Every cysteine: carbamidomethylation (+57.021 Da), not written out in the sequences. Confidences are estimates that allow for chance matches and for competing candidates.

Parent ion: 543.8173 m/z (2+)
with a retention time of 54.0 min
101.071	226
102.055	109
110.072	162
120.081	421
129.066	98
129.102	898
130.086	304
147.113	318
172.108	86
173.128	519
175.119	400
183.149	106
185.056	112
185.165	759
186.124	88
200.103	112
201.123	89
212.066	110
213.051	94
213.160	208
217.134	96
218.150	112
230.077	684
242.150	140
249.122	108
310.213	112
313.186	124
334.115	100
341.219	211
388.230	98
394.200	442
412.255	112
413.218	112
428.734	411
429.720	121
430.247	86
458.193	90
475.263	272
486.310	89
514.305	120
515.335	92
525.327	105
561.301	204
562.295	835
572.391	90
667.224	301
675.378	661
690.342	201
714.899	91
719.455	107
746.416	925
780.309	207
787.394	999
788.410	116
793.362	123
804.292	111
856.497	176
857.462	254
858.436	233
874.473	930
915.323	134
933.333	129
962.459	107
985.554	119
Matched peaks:
175.119: y1 +R
388.230: y3 +VN
475.263: y4 +S
562.295: y5 +S
675.378: y6 +L
746.416: y7 +A
874.473: y8 +Q
213.160: b2 +VI
341.219: b3 +Q
412.255: b4 +A
428.734: y8-H2O++
185.165: a2
313.186: internal-IQA
101.071: Q immonium
ID: VIQALSSVNR
Chance of being right: 0.99
Other possibilities: none close
Elemental formula: C46H83N15O15; Theoretical neutral mass: 1085.6193 Da; Precursor mass error: +0.7 ppm; Cleavages seen: 7 of 9; Source protein: Protein-L-isoaspartate O-methyltransferase (pcm, A0AAI8ML11); Taxon: Helicobacter cinaedi; Precursor neutral mass: 1085.620 Da; Stretches of unproven order: V1-I2, V8-N9

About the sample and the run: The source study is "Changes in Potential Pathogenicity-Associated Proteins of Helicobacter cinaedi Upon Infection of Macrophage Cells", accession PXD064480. The sample material stems from Helicobacter cinaedi CCUG 18818 = ATCC BAA-847. The sample: strain: ATCC BAA-847. For digestion, trypsin was used. Acquisition was done on Q Exactive HF.